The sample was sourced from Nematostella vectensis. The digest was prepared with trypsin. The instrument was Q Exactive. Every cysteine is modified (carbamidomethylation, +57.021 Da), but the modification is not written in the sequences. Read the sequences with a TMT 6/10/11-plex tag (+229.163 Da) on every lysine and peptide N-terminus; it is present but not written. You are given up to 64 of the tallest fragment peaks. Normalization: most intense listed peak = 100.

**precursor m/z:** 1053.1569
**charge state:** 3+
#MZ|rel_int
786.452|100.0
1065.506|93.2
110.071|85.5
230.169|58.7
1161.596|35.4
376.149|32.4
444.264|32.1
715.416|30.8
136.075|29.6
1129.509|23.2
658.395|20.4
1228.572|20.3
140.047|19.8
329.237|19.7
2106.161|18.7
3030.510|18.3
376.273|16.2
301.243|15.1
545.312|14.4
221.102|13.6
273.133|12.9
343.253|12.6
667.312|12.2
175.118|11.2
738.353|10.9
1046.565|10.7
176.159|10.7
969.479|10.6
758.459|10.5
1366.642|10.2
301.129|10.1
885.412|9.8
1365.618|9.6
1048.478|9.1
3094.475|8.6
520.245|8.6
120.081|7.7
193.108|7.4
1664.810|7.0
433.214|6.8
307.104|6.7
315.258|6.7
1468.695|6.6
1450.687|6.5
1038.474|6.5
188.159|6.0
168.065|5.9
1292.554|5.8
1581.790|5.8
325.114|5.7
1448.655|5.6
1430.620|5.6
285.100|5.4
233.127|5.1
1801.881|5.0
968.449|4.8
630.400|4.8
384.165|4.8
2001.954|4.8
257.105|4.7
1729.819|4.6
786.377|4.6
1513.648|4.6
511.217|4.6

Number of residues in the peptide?
Residue count: 26.

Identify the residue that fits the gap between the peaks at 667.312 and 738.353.
The observed gap, 71.041, agrees with the residue mass of alanine (A), 71.037.

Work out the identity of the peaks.
110.071 = H immonium, 120.081 = F immonium, 136.075 = Y immonium, 175.118 = y1, 230.169 = tag ion, 257.105 = int M[+15.9949]H-CO, 273.133 = int HY-CO, 285.100 = int M[+15.9949]H, 301.129 = int HY, 301.243 = a1, 329.237 = b1, 376.149 = int PYD, 433.214 = y4, 444.264 = b2, 520.245 = y5, 545.312 = b3, 630.400 = a4, 658.395 = b4, 667.312 = y6, 715.416 = b5, 738.353 = y7, 758.459 = a6, 786.452 = b6, 885.412 = y8, 968.449 = y9-CH4SO, 1046.565 = b8, 1065.506 = y10-CH4SO, 1129.509 = y10, 1161.596 = b9, 1228.572 = y11-CH4SO, 1450.687 = b12-H2O, 1581.790 = b13, 1801.881 = b15-CH4SO

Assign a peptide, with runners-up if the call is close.
VDTLGAPYDYGSIM[+15.9949]HYPM[+15.9949]FAFSSNGR, 99%

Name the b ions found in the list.
b1, b2, b3, b4, b5, b6, b8, b9 and b13.

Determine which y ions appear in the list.
y1, y4, y5, y6, y7, y8 and y10.

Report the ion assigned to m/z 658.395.
Ion: b4. m/z: 658.395. Corresponds to the first 4 residues (VDTL), charge 1+.